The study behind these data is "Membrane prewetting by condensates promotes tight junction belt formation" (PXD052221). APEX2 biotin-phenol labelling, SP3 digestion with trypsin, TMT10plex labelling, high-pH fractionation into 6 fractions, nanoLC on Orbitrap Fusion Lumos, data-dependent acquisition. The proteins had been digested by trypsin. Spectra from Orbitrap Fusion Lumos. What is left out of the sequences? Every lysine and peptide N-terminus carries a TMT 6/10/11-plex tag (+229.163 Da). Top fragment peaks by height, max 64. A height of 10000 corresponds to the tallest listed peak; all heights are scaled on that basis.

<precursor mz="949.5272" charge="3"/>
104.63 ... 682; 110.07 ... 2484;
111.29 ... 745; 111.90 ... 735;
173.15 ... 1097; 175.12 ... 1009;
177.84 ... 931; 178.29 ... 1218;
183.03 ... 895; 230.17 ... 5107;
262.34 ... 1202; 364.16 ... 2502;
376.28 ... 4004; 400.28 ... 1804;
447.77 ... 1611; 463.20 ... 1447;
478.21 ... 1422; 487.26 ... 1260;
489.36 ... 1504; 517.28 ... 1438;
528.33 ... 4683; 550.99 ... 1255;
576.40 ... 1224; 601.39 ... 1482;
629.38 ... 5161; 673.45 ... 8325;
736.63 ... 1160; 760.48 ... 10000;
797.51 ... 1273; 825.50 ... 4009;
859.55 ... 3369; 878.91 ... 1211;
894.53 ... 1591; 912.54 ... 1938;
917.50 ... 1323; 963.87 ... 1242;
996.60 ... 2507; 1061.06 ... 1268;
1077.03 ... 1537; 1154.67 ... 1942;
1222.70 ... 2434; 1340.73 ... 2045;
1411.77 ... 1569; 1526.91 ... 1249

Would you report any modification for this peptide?
No reportable modification.

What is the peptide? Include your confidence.
1. GIQTPVSIEADAVNPEHVSPSLK [high, 99%]

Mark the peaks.
  110.07 imm. H
  230.17 whole tag
  364.16 internal PEH
  376.28 y1
  400.28 b2
  489.36 y2
  528.33 b3
  601.39 a4
  629.38 b4
  673.45 y4
  760.48 y5
  797.51 a6
  825.50 b6
  859.55 y6
  894.53 b7-18
  912.54 b7
  996.60 y7
  1154.67 b9
  1222.70 y9
  1340.73 b11
  1411.77 b12

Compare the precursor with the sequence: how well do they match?
The computed m/z is 949.5270; the error is therefore +0.2 ppm.

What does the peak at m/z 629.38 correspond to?
The signal at m/z 629.38 corresponds to b4, namely the first 4 residues (GIQT), charge 1+.

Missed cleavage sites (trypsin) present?
None.